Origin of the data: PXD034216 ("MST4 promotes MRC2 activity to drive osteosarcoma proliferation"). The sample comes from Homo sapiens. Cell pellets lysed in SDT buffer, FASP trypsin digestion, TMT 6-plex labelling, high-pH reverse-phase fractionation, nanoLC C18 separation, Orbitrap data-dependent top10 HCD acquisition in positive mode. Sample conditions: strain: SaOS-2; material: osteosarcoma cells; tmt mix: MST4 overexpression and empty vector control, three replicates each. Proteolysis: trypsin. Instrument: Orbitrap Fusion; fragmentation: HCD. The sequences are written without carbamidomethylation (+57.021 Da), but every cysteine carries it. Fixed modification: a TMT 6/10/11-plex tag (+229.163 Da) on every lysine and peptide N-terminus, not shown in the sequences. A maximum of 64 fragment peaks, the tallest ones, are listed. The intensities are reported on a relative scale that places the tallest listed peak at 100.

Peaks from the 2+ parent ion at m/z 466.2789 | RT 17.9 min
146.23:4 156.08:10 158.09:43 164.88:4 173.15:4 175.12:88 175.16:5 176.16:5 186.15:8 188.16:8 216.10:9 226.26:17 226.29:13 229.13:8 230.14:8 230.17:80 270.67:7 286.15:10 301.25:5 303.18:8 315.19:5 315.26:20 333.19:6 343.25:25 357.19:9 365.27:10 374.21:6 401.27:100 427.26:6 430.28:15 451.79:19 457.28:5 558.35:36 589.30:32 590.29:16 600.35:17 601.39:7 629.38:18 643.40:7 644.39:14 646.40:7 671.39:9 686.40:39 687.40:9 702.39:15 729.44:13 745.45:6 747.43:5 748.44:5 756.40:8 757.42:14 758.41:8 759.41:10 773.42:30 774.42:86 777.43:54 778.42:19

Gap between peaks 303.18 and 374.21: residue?
With a residue mass of 71.04, alanine (A) matches the gap of 71.03.

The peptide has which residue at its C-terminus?
R (arginine).

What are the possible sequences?
1. LSQAGAR (95%)

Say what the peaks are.
158.09 (y1-NH3) | 175.12 (y1) | 229.13 (y2-NH3) | 230.17 (cleaved tag) | 286.15 (y3-NH3) | 303.18 (y3) | 315.26 (a1) | 343.25 (b1) | 357.19 (y4-NH3) | 374.21 (y4) | 430.28 (b2) | 457.28 (precursor-H2O 2+) | 558.35 (b3) | 589.30 (y6) | 601.39 (a4) | 629.38 (b4) | 686.40 (b5)

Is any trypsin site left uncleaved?
It has none.

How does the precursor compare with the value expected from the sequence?
The m/z calculates to 466.2798, so the error is -1.8 ppm.

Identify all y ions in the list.
y1, y3, y4 and y6.

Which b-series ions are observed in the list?
b1, b2, b3, b4 and b5.